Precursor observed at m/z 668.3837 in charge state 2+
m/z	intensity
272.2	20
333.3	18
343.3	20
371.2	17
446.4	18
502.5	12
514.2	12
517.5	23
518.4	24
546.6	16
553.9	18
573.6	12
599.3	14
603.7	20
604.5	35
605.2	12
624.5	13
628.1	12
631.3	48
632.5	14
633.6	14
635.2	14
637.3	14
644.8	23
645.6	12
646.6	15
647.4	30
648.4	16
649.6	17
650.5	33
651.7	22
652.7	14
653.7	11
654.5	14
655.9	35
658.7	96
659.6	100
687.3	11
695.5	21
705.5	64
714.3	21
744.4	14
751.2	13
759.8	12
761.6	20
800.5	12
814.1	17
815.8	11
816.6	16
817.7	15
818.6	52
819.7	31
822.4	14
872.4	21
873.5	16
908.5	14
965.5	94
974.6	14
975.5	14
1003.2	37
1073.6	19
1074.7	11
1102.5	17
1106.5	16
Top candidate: VGDVFLTSAIVSK
Posterior probability: 0.99
Chemical formula: C61H102N14O19 | Intensity explained: 41% | Order not shown by the fragments: V1-D3, S12-K13
Peaks accounted for:
272.2	20	b3
333.3	18	y3
343.3	20	a4
371.2	17	b4
446.4	18	y4
502.5	12	?
514.2	12	?
517.5	23	y5
518.4	24	b5
546.6	16	?
553.9	18	?
573.6	12	?
599.3	14	?
603.7	20	?
604.5	35	y6
605.2	12	?
624.5	13	?
628.1	12	?
631.3	48	b6
632.5	14	?
633.6	14	?
635.2	14	?
637.3	14	?
644.8	23	?
645.6	12	?
646.6	15	?
647.4	30	?
648.4	16	?
649.6	17	?
650.5	33	?
651.7	22	?
652.7	14	?
653.7	11	?
654.5	14	?
655.9	35	?
658.7	96	?
659.6	100	precursor-H2O^2
687.3	11	?
695.5	21	?
705.5	64	y7
714.3	21	?
744.4	14	?
751.2	13	?
759.8	12	?
761.6	20	?
800.5	12	?
814.1	17	?
815.8	11	?
816.6	16	?
817.7	15	?
818.6	52	y8
819.7	31	y8 M+1
822.4	14	?
872.4	21	b9-H2O
873.5	16	?
908.5	14	?
965.5	94	y9
974.6	14	?
975.5	14	?
1003.2	37	?
1073.6	19	?
1074.7	11	?
1102.5	17	b11
1106.5	16	?

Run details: Species listed for the study: Bathymodiolus thermophilus and Bathymodiolus azoricus. Sample conditions: material: gill tissue. Proteins were proteolysed with trypsin. The fragment scans are low resolution (about ±0.5 m/z).